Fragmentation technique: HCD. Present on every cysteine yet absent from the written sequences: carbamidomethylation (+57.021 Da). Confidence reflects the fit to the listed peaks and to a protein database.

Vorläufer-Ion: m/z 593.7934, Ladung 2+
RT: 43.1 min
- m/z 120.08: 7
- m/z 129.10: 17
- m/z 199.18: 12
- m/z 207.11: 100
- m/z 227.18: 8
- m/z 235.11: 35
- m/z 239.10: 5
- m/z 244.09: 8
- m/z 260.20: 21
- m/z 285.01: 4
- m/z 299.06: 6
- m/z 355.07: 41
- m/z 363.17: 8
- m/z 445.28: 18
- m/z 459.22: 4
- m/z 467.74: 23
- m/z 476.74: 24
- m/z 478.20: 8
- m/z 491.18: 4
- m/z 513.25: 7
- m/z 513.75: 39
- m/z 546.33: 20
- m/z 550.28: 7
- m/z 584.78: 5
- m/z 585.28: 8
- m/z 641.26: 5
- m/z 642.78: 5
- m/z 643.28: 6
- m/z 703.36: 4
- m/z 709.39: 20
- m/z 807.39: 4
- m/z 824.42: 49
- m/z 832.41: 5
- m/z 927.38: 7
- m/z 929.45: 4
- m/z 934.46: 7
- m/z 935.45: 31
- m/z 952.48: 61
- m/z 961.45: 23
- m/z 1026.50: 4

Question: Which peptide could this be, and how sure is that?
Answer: SFQDYTGQKI, probability 0.99

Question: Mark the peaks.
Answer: 120.08 F immonium; 207.11 a2+; 235.11 b2+; 244.09 internal-QD; 260.20 y2+; 363.17 b3+; 445.28 y4+; 467.74 y8-H2O++; 476.74 y8++; 478.20 b4+; 546.33 y5+; 550.28 y9++; 584.78 precursor-H2O++; 585.28 precursor-NH3++; 641.26 b5+; 709.39 y6+; 807.39 y7-NH3+; 824.42 y7+; 927.38 b8+; 934.46 y8-H2O+; 935.45 y8-NH3+; 952.48 y8+